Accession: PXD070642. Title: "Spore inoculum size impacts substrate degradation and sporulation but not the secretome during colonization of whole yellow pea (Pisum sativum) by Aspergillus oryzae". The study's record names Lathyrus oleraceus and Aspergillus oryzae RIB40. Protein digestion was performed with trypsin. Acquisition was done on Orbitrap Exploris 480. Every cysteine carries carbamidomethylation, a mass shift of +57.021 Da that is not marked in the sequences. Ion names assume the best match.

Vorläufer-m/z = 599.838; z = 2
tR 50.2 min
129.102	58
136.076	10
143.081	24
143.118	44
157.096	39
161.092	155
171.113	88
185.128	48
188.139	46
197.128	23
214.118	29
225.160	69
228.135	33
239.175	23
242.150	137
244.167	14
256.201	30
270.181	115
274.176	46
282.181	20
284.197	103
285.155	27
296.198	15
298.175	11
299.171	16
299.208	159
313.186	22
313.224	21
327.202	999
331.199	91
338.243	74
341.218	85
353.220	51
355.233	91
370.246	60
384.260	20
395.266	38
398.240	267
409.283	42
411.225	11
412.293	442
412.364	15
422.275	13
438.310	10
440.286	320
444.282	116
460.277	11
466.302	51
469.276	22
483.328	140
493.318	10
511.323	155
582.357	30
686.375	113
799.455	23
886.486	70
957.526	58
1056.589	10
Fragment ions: y4+ = 460.277, y6+ +PE = 686.375, y7+ +L = 799.455, y8+ +S = 886.486, y9+ +A = 957.526, y10+ +V = 1056.589, b2+ +AA = 143.081, b3+ +V = 242.150, b4+ +A = 313.186, y1-H2O+ = 129.102
Putative peptide: AAVASLPELAEK
P(correct): 90%
Alternatives: none found
Bonds covered: 6 of 11 | Organism: Aspergillus oryzae | Precursor neutral mass: 1197.661 Da